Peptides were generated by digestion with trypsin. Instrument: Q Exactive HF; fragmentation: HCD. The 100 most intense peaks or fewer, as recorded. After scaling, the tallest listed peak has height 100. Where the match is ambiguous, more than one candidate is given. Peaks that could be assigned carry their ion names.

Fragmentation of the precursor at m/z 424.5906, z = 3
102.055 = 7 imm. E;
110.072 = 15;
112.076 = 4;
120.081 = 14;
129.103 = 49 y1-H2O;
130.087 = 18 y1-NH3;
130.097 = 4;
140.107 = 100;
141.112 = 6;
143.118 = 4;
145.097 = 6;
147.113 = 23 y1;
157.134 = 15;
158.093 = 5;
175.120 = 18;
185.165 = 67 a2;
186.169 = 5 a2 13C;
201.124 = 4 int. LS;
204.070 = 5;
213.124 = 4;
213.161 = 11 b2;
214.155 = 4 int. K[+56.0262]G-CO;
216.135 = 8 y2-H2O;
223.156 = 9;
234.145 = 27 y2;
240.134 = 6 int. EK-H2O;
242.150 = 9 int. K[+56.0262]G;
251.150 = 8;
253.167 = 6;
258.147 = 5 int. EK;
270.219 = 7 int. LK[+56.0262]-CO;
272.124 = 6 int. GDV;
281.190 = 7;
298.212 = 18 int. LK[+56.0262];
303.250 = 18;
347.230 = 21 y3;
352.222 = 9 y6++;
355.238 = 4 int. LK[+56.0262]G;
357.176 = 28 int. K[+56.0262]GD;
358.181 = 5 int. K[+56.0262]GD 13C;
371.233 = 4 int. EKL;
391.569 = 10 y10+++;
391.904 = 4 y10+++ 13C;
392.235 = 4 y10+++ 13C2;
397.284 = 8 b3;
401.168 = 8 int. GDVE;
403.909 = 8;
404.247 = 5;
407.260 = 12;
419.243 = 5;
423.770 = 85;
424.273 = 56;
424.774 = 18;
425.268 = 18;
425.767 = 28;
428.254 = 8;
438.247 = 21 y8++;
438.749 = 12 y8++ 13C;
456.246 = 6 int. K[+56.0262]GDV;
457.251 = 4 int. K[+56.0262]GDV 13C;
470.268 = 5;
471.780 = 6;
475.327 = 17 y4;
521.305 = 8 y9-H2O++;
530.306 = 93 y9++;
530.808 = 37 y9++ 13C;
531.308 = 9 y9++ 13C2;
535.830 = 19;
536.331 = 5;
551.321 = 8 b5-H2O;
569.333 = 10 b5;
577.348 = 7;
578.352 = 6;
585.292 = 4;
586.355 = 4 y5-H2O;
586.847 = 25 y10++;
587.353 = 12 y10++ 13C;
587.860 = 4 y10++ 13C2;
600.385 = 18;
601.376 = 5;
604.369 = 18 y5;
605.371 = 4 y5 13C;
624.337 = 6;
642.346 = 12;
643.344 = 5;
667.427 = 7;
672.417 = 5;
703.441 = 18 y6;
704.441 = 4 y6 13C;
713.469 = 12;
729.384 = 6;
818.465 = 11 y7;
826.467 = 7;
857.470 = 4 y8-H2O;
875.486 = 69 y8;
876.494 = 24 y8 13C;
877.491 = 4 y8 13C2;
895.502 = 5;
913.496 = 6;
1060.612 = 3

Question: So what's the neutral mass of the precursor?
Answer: Multiplying (m/z − 1.00728) by 3 gives a neutral mass of 1270.750 Da.

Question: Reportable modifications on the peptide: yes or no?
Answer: Yep: propionylation on K3.

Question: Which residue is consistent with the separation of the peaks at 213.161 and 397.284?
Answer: The observed gap, 184.123, agrees with the residue mass of lysine (K) with propionylation, 184.121.

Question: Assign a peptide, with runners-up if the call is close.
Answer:
1. VLK[+56.0262]GDVEKLSK (prob. 0.90)